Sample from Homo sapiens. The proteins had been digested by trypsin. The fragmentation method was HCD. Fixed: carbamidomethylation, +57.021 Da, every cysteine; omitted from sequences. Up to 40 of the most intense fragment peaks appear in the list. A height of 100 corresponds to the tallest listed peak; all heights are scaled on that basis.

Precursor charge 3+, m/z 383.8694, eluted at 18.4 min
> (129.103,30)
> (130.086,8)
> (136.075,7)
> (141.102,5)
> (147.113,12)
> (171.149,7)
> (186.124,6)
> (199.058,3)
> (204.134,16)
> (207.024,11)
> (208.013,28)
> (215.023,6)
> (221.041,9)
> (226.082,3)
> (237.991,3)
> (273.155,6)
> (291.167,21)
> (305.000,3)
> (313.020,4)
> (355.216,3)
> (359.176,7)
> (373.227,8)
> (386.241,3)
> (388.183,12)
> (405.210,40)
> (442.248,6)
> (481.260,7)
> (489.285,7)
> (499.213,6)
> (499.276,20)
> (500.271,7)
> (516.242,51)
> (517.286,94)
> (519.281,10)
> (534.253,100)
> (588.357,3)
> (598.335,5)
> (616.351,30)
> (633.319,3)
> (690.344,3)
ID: KLMSGVENSGK
Posterior probability: 99%
Alternatives: nothing close
Modifications: none | Theoretical neutral mass: 1148.5860 Da | Matched intensity: 79% | Bond coverage: 8 of 10 | Source protein: Activating signal cointegrator 1 (TRIP4, Q15650) | Species: Homo sapiens | Neutral mass: 1148.586 Da | Order not fixed by the main ion series: K1-M3
Annotation: y5 (534.253); b5 (517.286); y5-H2O (516.242); y4 (405.210); y1-H2O (129.103); b6 (616.351); y3 (291.167); b5-H2O (499.276); y2 (204.134); y1 (147.113); y4-NH3 (388.183); y1-NH3 (130.086); b3 (373.227); a5 (489.285); b4-H2O (442.248); y2-H2O (186.124); y3-H2O (273.155); b6-H2O (598.335); a6 (588.357); b3-H2O (355.216); y6 (633.319); y7 (690.344)